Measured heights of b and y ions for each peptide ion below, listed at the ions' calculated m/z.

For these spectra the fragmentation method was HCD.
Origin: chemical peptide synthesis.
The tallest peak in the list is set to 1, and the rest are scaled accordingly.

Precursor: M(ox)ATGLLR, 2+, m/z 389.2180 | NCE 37
175.12  1.00 y1
219.08  0.26 b2
288.20  0.48 y2
401.29  0.20 y3
458.31  0.78 y4
559.36  0.63 y5
630.39  0.30 y6

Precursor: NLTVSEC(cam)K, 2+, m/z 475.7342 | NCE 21
147.11  0.03 y1
228.13  0.43 b2
307.14  0.04 y2
329.18  0.08 b3
362.17  0.01 y6++
418.71  0.04 y7++
428.25  0.01 b4
436.19  0.02 y3
515.28  0.01 b5
523.22  0.19 y4
622.29  0.27 y5
723.33  1.00 y6
836.42  0.02 y7

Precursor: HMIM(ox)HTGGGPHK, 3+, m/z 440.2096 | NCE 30
147.11  0.63 y1
269.11  0.17 b2
333.65  0.40 b5++
395.70  0.22 y8++
469.70  0.23 b9++
529.23  0.22 b4
552.29  1.00 y6
653.34  0.48 y7

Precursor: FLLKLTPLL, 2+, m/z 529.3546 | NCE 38
132.10  0.91 y1
245.19  0.20 y2
261.16  1.00 b2
342.24  0.50 y3
358.74  0.03 b6++
374.24  0.20 b3
407.27  0.12 b7++
443.29  0.20 y4
502.34  0.09 b4
556.37  0.01 y5
615.42  0.25 b5
684.47  0.15 y6
716.47  0.82 b6
797.55  0.22 y7
813.52  0.08 b7
910.63  0.02 y8
926.61  0.06 b8

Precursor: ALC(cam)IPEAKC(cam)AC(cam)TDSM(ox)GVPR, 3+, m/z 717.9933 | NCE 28
175.12  0.06 y1
185.13  0.13 b2
272.17  0.17 y2
345.16  0.77 b3
428.26  0.04 y4
458.24  0.07 b4
699.30  0.05 y12++
734.82  0.09 y13++
777.36  0.05 y7
847.87  1.00 y15++
878.40  0.04 y8
904.41  0.11 y16++
984.43  0.08 y17++
1038.43  0.06 y9
1109.47  0.05 y10
1269.50  0.04 y11

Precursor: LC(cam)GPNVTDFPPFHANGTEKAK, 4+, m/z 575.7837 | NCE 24
147.11  0.02 y1
218.15  0.01 y2
274.12  0.05 b2
331.14  0.02 b3
368.19  0.01 y10+++
432.89  0.18 y12+++
481.92  0.11 y13+++
542.24  0.24 b5
553.94  0.04 y15+++
600.31  0.20 y11++
641.31  0.29 b6
648.84  1.00 y12++
676.34  0.03 y19+++
722.37  0.34 y13++
729.68  0.02 y20+++
747.40  0.01 y7
779.89  0.48 y14++
818.44  0.02 y8
830.41  0.23 y15++
857.38  0.22 b8
955.50  0.01 y9
1004.45  0.03 b9

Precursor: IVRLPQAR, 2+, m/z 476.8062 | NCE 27
175.12  1.00 y1
213.16  0.34 b2
354.23  0.16 b6++
369.26  0.57 b3
370.73  0.21 y6++
374.21  0.08 y3
389.75  0.09 b7++
420.26  0.17 y7++
471.27  0.82 y4
482.34  0.27 b4
584.35  0.76 y5
707.46  0.30 b6
778.49  0.55 b7

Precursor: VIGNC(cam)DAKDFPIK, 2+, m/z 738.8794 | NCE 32
147.11  0.64 y1
213.16  0.58 b2
260.20  0.15 y2
270.18  0.16 b3
357.25  0.79 y3
504.32  0.86 y4
547.27  0.24 y9++
604.29  0.20 y10++
619.34  0.28 y5
632.80  1.00 y11++
689.35  0.60 y12++
747.44  0.13 y6
818.48  0.33 y7
933.50  0.34 y8
973.44  0.28 b9
1093.53  0.24 y9
1120.51  0.22 b10
1264.60  0.92 y11

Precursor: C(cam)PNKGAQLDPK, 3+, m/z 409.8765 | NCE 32
147.11  0.27 y1
244.17  1.00 y2
258.09  0.04 b2
359.19  0.01 y3
372.13  0.03 b3
378.68  0.03 b7++
472.28  0.03 y4
492.73  0.03 b9++
500.23  0.02 b4
534.30  0.01 y10++
557.25  0.02 b5
628.29  0.05 b6
728.39  0.04 y7
756.35  0.06 b7

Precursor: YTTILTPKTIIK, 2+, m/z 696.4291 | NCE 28
147.11  0.26 y1
260.20  0.16 y2
265.12  0.29 b2
350.24  0.01 y6++
366.17  0.23 b3
373.28  0.03 y3
400.77  0.02 y7++
457.31  0.05 y8++
474.33  0.07 y4
479.25  0.20 b4
510.29  0.01 b9++
513.85  0.13 y9++
564.37  0.82 y10++
566.83  0.01 b10++
592.33  0.08 b5
602.42  0.03 y5
614.90  0.36 y11++
693.38  0.07 b6
699.48  0.78 y6
800.52  0.96 y7
913.61  1.00 y8
1019.58  0.04 b9
1026.69  0.25 y9
1127.74  0.40 y10
1132.66  0.12 b10
1228.79  0.04 y11
1245.75  0.12 b11

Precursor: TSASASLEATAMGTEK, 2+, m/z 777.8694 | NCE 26
147.11  0.04 y1
189.09  0.11 b2
260.12  0.06 b3
276.16  0.03 y2
347.16  0.14 b4
377.20  0.07 y3
418.19  0.11 b5
434.22  0.23 y4
505.23  0.09 b6
565.27  0.20 y5
618.31  0.06 b7
636.30  0.23 y6
683.83  0.05 y14++
737.35  0.32 y7
747.35  0.08 b8
808.39  0.54 y8
818.39  0.02 b9
937.43  0.98 y9
1050.51  0.49 y10
1137.55  1.00 y11
1208.58  0.33 y12
1295.61  0.33 y13
1366.65  0.09 y14

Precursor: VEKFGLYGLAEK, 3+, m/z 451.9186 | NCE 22
147.11  0.07 y1
229.12  0.17 b2
230.64  0.03 y4++
252.64  0.01 b4++
259.15  0.05 y5++
276.16  0.04 y2
281.16  0.01 b5++
337.70  0.11 b6++
340.68  0.35 y6++
347.19  0.21 y3
357.21  0.01 b3
397.23  0.03 y7++
419.23  0.08 b7++
425.74  0.01 y8++
447.74  0.03 b8++
460.28  0.12 y4
499.27  0.02 y9++
504.28  0.03 b4
517.30  0.74 y5
539.80  0.01 b10++
561.30  0.05 b5
563.32  0.76 y10++
604.32  0.01 b11++
627.84  1.00 y11++
674.39  0.20 b6
680.36  0.32 y6
793.45  0.01 y7
837.45  0.02 b7
850.47  0.06 y8
894.47  0.03 b8
997.54  0.09 y9
1007.56  0.01 b9
1078.59  0.01 b10